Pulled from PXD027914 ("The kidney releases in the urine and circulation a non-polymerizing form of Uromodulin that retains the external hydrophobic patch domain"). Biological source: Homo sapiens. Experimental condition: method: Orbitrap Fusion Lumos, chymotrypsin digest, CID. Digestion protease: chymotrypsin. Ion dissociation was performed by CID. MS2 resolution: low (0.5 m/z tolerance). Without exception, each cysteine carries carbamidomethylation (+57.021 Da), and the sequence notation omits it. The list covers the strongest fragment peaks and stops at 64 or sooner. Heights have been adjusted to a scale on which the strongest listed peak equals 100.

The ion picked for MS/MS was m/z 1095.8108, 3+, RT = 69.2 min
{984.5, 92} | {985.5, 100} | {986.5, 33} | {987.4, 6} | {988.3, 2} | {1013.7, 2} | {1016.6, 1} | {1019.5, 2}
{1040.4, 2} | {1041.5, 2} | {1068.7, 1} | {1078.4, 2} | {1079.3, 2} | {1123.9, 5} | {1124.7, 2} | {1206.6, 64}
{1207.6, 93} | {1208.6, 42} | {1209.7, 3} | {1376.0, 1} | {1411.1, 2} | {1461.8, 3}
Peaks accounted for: 1123.9 is b(20) 2+
Suggested sequence: GVTCRPQETCKEQGGQGVCLPNYEATCW (prob. 0.60); alternatively another sequence or form (prob. 0.40)
Observed mass: 3284.411 Da